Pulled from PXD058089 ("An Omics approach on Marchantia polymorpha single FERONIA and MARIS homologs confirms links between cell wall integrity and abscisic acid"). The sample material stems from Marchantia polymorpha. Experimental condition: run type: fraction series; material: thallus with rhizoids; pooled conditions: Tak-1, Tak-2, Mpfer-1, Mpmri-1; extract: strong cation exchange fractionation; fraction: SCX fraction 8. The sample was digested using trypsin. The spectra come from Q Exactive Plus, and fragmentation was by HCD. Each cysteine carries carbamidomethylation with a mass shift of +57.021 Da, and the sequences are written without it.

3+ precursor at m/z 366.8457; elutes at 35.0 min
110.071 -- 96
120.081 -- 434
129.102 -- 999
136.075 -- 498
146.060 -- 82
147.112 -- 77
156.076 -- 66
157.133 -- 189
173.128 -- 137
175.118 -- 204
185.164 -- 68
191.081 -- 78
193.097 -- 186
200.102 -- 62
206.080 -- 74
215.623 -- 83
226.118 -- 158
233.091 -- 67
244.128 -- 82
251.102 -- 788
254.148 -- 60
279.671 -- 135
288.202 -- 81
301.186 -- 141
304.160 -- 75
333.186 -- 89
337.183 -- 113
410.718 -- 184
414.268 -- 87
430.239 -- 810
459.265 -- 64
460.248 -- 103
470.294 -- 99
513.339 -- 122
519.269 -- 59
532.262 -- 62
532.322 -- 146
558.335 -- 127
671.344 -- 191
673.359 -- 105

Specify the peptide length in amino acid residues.
Residue count: 9.

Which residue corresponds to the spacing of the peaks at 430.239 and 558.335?
With a residue mass of 128.095, lysine (K) matches the gap of 128.096.

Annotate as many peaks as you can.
{"175.118": "y1", "333.186": "y3", "430.239": "y4", "215.623": "y4++", "558.335": "y5", "279.671": "y5++", "673.359": "y6", "337.183": "y6++", "410.718": "y7++", "251.102": "a2", "244.128": "internal-DK", "120.081": "immonium F", "136.075": "immonium Y"}

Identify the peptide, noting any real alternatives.
DYFDKPTGR (confidence 99%)

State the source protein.
GDSL esterase/lipase (AXG93_3524s1180, A0A176WTA8), residues 69 to 77.

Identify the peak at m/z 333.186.
m/z 333.186 = y3; the last 3 residues (TGR), charge 1+.

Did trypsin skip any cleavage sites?
No missed cleavages.

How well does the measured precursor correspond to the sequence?
The deviation from the calculated m/z of 366.8453 is +1.0 ppm.